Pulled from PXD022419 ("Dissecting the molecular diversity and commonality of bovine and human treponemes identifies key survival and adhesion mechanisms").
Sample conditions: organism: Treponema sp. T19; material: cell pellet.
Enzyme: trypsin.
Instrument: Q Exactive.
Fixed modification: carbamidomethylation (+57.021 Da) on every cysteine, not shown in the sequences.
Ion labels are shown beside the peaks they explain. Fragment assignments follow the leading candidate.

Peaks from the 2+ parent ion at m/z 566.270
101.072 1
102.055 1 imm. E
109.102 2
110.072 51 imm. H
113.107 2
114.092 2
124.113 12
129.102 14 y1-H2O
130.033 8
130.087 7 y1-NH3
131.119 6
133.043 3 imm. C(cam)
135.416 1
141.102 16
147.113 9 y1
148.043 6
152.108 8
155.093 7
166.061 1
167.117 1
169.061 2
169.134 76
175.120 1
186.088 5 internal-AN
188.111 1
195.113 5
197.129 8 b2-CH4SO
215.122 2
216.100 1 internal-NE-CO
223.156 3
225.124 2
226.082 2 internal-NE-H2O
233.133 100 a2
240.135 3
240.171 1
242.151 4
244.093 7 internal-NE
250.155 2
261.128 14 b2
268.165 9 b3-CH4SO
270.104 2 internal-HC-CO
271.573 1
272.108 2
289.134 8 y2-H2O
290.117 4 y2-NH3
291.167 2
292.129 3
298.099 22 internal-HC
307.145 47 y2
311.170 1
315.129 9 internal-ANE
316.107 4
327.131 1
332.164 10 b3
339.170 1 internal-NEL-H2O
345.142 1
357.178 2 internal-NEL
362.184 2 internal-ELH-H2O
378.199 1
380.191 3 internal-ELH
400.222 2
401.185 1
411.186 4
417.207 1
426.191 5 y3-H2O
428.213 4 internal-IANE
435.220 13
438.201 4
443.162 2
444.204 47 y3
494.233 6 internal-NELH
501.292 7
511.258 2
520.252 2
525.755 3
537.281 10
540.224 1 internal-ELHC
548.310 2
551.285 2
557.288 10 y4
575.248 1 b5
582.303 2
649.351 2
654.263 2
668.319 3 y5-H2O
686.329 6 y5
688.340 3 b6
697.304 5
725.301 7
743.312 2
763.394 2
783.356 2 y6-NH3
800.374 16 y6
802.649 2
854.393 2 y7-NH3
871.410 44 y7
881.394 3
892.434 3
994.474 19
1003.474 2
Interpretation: M[+15.9949]IANELHCK
Match probability: 0.99
Modifications: oxidation on M1; Formula: C46H78N14O15S2; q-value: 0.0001; Protein match: ABC transporter substrate-binding protein PnrA-like domain-containing protein (HMPREF9195_01189, A0AA87NRV4); Protein positions: 56-64; Order not shown by the fragments: M1-I2